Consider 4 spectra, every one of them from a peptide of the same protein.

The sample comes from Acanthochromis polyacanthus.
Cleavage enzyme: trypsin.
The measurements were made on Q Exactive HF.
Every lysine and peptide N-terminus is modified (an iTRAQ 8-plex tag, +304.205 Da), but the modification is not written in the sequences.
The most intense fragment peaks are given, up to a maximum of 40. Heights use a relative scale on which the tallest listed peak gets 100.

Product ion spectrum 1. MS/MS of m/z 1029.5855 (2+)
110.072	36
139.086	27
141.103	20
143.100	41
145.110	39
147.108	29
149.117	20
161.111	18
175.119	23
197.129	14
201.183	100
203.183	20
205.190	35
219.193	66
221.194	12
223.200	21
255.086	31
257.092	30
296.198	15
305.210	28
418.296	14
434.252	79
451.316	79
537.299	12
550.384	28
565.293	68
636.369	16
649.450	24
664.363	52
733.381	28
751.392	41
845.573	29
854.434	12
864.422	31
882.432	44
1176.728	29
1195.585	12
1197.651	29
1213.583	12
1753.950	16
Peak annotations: y1+ +K at 451.32; y2+ +V at 550.38; y3+ +V at 649.45; y5+ +PV at 845.57; y8+ +PSF at 1176.73; b1+ +E at 434.25; b2+ +M at 565.29; b3+ +V at 664.36; b4+ +S at 751.39; b5+ +M at 882.43; b8+ +PSF at 1213.58; b4-H2O+ at 733.38; b5-H2O+ at 864.42; a2+ at 537.30; a3+ at 636.37; a5+ at 854.43; int PV at 197.13; int PVV at 296.20; tag ion at 305.21
Candidates: {"EMVSMPSFPVVVK": 0.99}

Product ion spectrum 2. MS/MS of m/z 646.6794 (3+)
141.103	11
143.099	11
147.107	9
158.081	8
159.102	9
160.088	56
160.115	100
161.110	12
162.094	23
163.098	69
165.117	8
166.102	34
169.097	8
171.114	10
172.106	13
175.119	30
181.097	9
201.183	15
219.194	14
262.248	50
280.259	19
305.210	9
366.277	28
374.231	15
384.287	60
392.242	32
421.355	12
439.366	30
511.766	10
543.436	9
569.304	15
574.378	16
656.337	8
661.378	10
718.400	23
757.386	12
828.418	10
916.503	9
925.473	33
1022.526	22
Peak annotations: y1+ +R at 175.12; y5+ at 569.30; y6+ +S at 656.34; y7+ +T at 757.39; y8+ +A at 828.42; y9+ +P at 925.47; y10+ +P at 1022.53; y10++ at 511.77; b1+ +S at 392.24; b4+ +PTA at 661.38; b5+ +G at 718.40; b7+ +PT at 916.50; tag ion at 305.21
Candidates: {"SPTAGPTPPATSPAPER": 0.99}

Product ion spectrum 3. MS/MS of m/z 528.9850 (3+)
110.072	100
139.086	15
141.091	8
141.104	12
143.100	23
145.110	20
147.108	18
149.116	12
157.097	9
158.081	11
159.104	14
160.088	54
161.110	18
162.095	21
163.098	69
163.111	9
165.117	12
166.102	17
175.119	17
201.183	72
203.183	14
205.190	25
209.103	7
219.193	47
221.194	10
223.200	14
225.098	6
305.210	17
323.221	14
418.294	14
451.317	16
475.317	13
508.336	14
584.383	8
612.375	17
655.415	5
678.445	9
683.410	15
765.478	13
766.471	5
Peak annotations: y1+ +K at 451.32; y2+ +G at 508.34; y4+ +GI at 678.45; y5+ +S at 765.48; b1+ +I at 418.29; b2+ +G at 475.32; b3+ +H at 612.38; b4+ +A at 683.41; a3+ at 584.38; a4+ at 655.42; imm(H) at 110.07; tag ion at 305.21
Candidates: {"IGHAHSGIGK": 0.99}

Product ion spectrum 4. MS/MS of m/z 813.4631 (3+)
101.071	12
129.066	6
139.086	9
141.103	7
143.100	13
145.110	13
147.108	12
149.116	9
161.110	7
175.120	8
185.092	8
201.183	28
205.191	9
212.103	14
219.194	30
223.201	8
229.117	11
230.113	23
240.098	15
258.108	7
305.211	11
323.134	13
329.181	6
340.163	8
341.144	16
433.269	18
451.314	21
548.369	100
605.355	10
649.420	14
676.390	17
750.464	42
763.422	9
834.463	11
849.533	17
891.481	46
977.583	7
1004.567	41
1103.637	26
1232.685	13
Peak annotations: y1+ +K at 451.31; y2+ +P at 548.37; y3+ +T at 649.42; y4+ +T at 750.46; y5+ +V at 849.53; y6+ +Q at 977.58; b1+ +Q at 433.27; b3+ +TA at 605.36; b4+ +A at 676.39; b5+ +S at 763.42; b6+ +A at 834.46; b7+ +G at 891.48; b8+ +L at 1004.57; b9+ +V at 1103.64; b10+ +E at 1232.69; int AG at 129.07; int QT-H2O at 212.10; int VE at 229.12; int QT at 230.11; int EQ-H2O at 240.10; int EQ at 258.11; int TQV at 329.18; imm(Q) at 101.07; tag ion at 305.21
Candidates: {"QTAASAGLVEQTQVTTPK": 0.99}

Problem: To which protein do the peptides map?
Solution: Synapsin-1 (A0A3Q1EWT8).

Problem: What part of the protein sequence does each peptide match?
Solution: SPTAGPTPPATSPAPER (44-60), QTAASAGLVEQTQVTTPK (82-99), EMVSMPSFPVVVK (245-257), IGHAHSGIGK (258-267).

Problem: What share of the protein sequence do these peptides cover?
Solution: Sequence coverage is 12% (58 of 467 residues).